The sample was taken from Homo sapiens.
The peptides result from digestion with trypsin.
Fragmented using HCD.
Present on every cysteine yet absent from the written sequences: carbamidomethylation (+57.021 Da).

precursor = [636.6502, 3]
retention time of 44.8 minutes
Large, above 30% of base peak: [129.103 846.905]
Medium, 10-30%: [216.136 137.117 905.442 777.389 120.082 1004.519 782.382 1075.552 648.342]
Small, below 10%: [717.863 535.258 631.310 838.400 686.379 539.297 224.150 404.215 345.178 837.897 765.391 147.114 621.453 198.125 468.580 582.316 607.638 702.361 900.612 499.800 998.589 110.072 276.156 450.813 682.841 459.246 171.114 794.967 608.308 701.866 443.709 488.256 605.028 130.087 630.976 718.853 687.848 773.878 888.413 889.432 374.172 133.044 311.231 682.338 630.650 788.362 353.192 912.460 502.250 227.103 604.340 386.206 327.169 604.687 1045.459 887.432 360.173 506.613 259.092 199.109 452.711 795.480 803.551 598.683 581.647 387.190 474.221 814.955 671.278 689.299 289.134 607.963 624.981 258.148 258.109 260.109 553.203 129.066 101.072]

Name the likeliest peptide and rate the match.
{"SKEEACKAVQEIMQEK": "99%"}

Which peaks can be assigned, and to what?
129.103 is y1-H2O | 846.905 is y14^2 | 216.136 is b2 | 905.442 is y7 | 777.389 is y6 | 1004.519 is y8 | 782.382 is y13^2 | 1075.552 is y9 | 648.342 is y5 | 717.863 is y12^2 | 535.258 is y4 | 631.310 is y5-NH3 | 838.400 is y14-NH3^2 | 404.215 is y3 | 345.178 is b3 | 837.897 is y14-H2O^2 | 147.114 is y1 | 198.125 is b2-H2O | 607.638 is y15^3 | 276.156 is y2 | 682.841 is y11^2 isotope | 171.114 is internal-AV | 443.709 is b8-H2O^2 | 130.087 is y1-NH3 | 630.976 is parent-NH3^3 | 773.878 is y13-NH3^2 | 888.413 is y7-NH3 | 133.044 is immonium C(cam) | 682.338 is y11^2 | 630.650 is parent-H2O^3 | 502.250 is b9^2 | 386.206 is y3-H2O | 327.169 is b3-H2O | 887.432 is y7-H2O | 360.173 is internal-ACK | 259.092 is internal-EE | 199.109 is b2-NH3 | 452.711 is b8^2 | 387.190 is y3-NH3 | 474.221 is b4 | 289.134 is internal-CK | 258.148 is y2-H2O | 258.109 is internal-QE | 260.109 is internal-MQ | 101.072 is immonium Q